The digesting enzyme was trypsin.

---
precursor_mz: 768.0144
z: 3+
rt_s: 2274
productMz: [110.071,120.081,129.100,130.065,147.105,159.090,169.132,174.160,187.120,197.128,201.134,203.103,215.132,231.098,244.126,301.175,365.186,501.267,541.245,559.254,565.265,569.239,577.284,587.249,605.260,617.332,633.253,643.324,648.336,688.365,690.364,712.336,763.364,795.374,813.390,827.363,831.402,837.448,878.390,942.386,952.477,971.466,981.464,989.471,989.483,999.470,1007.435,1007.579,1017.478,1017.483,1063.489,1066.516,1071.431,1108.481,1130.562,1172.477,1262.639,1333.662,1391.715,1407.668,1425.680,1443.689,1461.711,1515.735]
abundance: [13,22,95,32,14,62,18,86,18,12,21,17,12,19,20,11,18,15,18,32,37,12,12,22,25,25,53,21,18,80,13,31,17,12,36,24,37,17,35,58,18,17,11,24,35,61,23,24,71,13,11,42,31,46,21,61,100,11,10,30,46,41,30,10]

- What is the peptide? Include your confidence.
  - LTQHYSTWITEDDFAEM[Oxidation]AK	high

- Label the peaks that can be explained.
  365.186 y3; 565.265 y5; 712.336 y6; 827.363 y7; 942.386 y8; 1071.431 y9; 1172.477 y10; 643.324 b5; 831.402 b7; 1017.478 b8; 1130.562 b9; 501.267 y5-64; 648.336 y6-64; 763.364 y7-64; 878.390 y8-64; 1007.435 y9-64; 1108.481 y10-64; 197.128 b2-18; 813.390 b7-18; 999.470 b8-18; 989.483 a8; 110.071 Imm-H; 120.081 Imm-F; 159.090 Imm-W

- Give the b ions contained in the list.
  b5, b7, b8 and b9.

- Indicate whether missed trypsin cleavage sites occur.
  No, none.

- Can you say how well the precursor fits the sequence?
  m/z (calc) = 768.0159; error = -2.0 ppm.